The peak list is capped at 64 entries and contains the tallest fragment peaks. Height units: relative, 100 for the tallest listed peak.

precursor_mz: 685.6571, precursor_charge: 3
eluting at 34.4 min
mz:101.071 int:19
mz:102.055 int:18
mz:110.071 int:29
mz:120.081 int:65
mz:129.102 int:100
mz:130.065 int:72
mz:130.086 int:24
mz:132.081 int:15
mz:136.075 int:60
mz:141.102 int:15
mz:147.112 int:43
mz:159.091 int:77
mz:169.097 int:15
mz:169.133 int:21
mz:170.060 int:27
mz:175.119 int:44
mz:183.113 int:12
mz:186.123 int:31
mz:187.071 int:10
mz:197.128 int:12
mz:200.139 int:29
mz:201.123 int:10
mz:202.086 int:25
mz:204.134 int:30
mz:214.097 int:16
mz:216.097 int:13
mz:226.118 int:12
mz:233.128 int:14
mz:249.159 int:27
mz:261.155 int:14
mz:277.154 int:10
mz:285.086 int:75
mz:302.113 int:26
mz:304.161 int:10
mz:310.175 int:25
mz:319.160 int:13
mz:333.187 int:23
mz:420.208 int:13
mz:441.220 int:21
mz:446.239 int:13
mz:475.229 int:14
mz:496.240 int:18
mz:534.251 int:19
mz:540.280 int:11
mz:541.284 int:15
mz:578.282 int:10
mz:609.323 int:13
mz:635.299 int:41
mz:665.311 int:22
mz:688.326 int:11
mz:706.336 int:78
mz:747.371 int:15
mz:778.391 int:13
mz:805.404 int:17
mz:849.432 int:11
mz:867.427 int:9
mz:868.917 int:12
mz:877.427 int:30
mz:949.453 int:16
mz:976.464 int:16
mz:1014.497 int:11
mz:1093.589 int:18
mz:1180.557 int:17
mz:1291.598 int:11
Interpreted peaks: y1 +K at 147.112, y2 +G at 204.134, y3 +D at 319.160, y4 +T at 420.208, y5 +N at 534.251, y6 +T at 635.299, y7 +A at 706.336, y8 +V at 805.404, y10 +GN at 976.464, y12 +GF at 1180.557, y14 2+ +K(cam)Q at 747.371, y16 2+ +PY at 877.427, b2 +WD at 302.113, y1-H2O at 129.102, y1-NH3 at 130.086, y2-H2O at 186.123, y7-H2O at 688.326, y13-NH3 at 1291.598, internal PYK(cam) at 446.239, internal PYK(cam)QGF at 778.391, imm. Q at 101.071, imm. F at 120.081, imm. Y at 136.075, imm. W at 159.091
Leading candidate: WDPYK(cam)QGFGNVATNTDGK
Match confidence: 75%
Other contenders: something unlisted, probability 25%
Neutral mass: 2053.949 Da

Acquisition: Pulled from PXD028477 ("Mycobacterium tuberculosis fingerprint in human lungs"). Species listed for the study: Homo sapiens and Mycobacterium tuberculosis H37Rv. The sample: material: exhaled breath condensate; extract: total protein, trypsin digest. Protease: trypsin. These spectra were measured on Q Exactive HF-X.